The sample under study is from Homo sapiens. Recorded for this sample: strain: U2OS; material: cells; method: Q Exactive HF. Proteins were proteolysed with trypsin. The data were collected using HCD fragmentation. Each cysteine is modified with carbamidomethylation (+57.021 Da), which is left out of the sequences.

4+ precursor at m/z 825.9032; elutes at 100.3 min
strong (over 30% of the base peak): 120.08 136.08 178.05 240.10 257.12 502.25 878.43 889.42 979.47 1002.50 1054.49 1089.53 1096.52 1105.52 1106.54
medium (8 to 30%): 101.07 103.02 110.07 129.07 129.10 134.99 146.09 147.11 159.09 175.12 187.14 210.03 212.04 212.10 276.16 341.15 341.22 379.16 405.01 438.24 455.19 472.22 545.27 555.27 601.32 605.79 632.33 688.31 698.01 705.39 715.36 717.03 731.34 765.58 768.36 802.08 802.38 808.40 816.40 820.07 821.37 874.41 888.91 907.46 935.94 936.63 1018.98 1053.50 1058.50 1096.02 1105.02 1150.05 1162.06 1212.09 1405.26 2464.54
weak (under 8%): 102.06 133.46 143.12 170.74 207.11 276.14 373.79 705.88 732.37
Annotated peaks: 102.06: immonium E, 129.10: y1-H2O, 136.08: immonium Y, 147.11: y1, 276.16: y2, 379.16: internal-TYN, 502.25: y4, 545.27: b10++, 601.32: y5, 715.36: y6, 731.34: b6, 808.40: b22+++, 878.43: y7, 888.91: b16++, 889.42: b8, 979.47: y8, 1002.50: b9, 1018.98: b18++, 1054.49: b19++, 1089.53: b10, 1096.02: b20-H2O++, 1096.52: b20-NH3++, 1105.02: b20++, 1105.52: b20++ isotope, 1106.54: y19++, 1150.05: y20++, 1212.09: b22++
Match: RINMTDTGISPMSTRDPYATITYNVPEEK
Assignment confidence: 0.99
Mods: none | Formula: C141H226N38O49S2 | Protein match: Sarcoma antigen 1 (SAGE1, Q9NXZ1) | Residues: 229-257 | Taxon: Homo sapiens | Observed mass: 3299.584 Da | Order not fixed by the main ion series: R1-D6, T7-G8, P11-D16, P17-Y18, P26-E27